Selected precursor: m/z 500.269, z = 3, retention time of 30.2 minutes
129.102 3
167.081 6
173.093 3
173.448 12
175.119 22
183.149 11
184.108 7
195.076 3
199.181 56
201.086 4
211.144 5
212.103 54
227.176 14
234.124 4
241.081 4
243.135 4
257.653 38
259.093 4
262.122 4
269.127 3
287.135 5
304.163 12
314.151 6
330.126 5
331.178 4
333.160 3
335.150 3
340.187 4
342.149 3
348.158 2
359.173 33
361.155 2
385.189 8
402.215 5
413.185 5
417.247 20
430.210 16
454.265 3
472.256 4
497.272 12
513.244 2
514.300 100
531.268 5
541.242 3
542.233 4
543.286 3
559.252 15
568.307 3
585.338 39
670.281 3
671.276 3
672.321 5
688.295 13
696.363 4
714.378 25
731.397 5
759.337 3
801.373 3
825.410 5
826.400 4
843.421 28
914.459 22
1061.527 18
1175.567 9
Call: IIPNFAEEAPIER
Confidence: 0.99
Molecular formula: C68H107N17O21 | Theoretical neutral mass: 1497.7827 Da | Cleavages seen: 11 of 12 | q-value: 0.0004 | Taxon: Fusobacterium nucleatum | Observed mass: 1497.785 Da | Order taken from the database: none
Marked peaks: 175.119: y1, 304.163: y2, 417.247: y3, 514.300: y4, 257.653: y4++, 714.378: y6, 843.421: y7, 1061.527: y9, 531.268: y9++, 1175.567: y10, 227.176: b2, 585.338: b5, 914.459: b8, 287.135: y2-NH3, 497.272: y4-NH3, 696.363: y6-H2O, 825.410: y7-H2O, 826.400: y7-NH3, 568.307: b5-NH3, 199.181: a2, 173.093: int(AE-CO), 183.149: int(IP-CO), 184.108: int(PN-CO), 201.086: int(AE), 211.144: int(IP), 212.103: int(PN), 241.081: int(EE-H2O), 243.135: int(IE), 259.093: int(EE), 340.187: int(PIE), 348.158: int(FAE), 359.173: int(PNF), 430.210: int(PNFA), 472.256: int(IPNF), 559.252: int(PNFAE), 688.295: int(PNFAEE)

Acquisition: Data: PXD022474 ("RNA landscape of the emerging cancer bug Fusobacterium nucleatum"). The sample analysed here came from Fusobacterium nucleatum subsp. nucleatum ATCC 23726. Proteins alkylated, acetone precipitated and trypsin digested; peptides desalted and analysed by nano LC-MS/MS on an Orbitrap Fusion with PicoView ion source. Sample conditions: strain: ATCC 23726. Digestion: trypsin. Spectra from Orbitrap Fusion, fragmentation method HCD.